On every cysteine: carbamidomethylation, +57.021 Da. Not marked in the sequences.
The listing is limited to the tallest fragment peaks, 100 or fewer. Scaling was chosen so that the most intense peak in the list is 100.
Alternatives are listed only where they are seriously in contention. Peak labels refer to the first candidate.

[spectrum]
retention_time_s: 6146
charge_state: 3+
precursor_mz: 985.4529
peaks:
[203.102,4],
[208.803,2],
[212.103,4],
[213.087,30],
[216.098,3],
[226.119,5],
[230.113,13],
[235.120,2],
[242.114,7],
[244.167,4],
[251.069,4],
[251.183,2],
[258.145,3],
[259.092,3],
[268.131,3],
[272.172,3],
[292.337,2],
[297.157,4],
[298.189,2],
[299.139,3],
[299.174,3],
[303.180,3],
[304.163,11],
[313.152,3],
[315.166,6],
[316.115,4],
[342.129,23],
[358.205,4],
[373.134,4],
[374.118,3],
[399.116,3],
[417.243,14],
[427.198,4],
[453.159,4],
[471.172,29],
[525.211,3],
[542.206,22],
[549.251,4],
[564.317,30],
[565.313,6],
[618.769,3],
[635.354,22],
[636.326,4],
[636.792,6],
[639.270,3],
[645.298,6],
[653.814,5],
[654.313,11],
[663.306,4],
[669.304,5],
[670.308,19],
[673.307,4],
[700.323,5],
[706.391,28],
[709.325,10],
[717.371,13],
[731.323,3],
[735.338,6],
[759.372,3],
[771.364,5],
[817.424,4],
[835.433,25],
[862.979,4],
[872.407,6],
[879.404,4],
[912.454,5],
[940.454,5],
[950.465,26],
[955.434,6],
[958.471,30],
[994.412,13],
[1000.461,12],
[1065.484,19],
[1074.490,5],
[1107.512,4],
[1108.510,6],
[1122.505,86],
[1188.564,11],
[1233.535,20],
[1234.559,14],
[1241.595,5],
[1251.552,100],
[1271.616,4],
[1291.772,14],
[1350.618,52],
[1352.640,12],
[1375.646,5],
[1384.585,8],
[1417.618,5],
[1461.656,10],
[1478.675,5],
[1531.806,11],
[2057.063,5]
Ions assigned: 203.102 (TT internal), 212.103 (TQ-H2O internal), 213.087 (PD internal), 230.113 (TQ internal), 259.092 (EE internal), 304.163 (y2), 316.115 (DEA internal), 342.129 (PDE internal), 374.118 (DEE internal), 417.243 (y3), 471.172 (PDEE internal), 564.317 (y4), 635.354 (y5), 639.270 (b6-H2O), 670.308 (PDEEAK internal), 706.391 (y6), 731.323 (y13-NH3²⁺), 817.424 (y7-H2O), 835.433 (y7), 950.465 (y8), 1065.484 (y9), 1122.505 (y10), 1233.535 (y11-H2O), 1251.552 (y11), 1350.618 (y12), 1375.646 (b13), 1461.656 (y13-NH3), 1478.675 (y13)
Match: SVPDEEAKTTTTN(deam)TQVEGDDEAAFLER
Confidence: 0.95
Elemental formula: C122H192N32O53
Mass error: +1.9 ppm
Explained intensity: 60%
Bond coverage: 13 of 26
Source protein: Caldesmon (CALD1, Q05682)
Position in protein: 73-99
Organism: Homo sapiens
Measured neutral mass: 2953.337 Da
Order not shown by the fragments: S1-N13, E26-R27

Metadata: Origin (species): Homo sapiens. Conditions of this sample: material: colon mucosa biopsy; clinical group: rheumatoid arthritis, gastrointestinal healthy; method: label-free LC-MS/MS, Q Exactive Plus, positive DDA. Tandem mass spectra were obtained by HCD.